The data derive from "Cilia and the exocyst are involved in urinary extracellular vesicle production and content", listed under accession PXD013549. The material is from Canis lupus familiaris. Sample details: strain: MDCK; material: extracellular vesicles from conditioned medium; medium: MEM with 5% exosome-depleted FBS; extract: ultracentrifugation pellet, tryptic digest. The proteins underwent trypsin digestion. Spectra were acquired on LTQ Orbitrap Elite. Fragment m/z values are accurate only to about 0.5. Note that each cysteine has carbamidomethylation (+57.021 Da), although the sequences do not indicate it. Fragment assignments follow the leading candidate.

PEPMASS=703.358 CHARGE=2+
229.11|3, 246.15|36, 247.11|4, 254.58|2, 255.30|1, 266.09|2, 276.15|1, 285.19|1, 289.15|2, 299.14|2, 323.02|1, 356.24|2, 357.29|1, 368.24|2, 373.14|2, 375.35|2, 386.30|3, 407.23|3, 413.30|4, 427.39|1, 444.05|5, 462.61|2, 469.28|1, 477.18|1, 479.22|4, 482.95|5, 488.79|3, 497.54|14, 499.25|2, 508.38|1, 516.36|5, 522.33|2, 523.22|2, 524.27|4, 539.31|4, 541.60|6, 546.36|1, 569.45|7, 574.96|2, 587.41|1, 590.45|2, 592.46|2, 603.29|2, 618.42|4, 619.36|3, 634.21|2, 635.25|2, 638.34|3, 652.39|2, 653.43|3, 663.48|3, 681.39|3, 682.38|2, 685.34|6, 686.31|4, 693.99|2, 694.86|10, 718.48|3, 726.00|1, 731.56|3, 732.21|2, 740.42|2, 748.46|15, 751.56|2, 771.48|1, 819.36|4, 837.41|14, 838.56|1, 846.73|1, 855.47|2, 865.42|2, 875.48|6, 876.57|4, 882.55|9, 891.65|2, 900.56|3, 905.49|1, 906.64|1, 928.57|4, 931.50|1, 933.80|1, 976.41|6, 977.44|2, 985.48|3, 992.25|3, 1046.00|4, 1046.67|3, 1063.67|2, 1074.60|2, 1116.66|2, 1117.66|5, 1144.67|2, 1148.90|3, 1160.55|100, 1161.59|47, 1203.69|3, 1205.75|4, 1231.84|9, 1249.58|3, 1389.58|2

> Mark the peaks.
  246.15 y2
  524.27 y4
  653.43 y5
  837.41 y7
  497.54 y8(2+)
  413.30 b4
  569.45 b5
  882.55 b8
  1160.55 b10
  229.11 y2-NH3
  635.25 y5-H2O
  819.36 y7-H2O
  976.41 y8-NH3
  838.56 y7 M+1
  977.44 y8-NH3 M+1
  1161.59 b10 M+1

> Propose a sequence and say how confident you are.
ALLDRPSEYDAR (near certain, 99%)

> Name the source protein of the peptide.
Annexin A13 (ANXA13, Q29471), residues 82 to 93; it is shared, with other genes numbering 4.

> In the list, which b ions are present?
b4, b5, b8 and b10.

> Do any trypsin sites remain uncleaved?
Missed cleavages: none.